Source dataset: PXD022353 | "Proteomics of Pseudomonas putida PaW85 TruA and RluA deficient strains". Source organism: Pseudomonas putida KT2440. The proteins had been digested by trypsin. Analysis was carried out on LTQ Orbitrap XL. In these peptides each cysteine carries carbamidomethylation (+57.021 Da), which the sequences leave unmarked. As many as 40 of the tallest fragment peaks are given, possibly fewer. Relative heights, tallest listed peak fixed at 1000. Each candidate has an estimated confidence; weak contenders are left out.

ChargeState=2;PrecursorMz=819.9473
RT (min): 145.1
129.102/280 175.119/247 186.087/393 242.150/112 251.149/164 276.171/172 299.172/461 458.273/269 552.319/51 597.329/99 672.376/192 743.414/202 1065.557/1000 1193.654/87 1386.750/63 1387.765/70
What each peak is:
- 175.119: y1
- 552.319: y4
- 1065.557: y9
- 1193.654: y10
- 597.329: y10++
- 186.087: b2
- 299.172: b3
- 242.150: internal QL
- 276.171: internal FK
Rank 1: GQLFKPITSDYTLR - 0.90
Molecular formula: C75H119N19O22
Precursor error: +1.4 ppm
Species: Pseudomonas putida
Order not fixed by the main ion series: G1-Q2, P6-D10, Y11-L13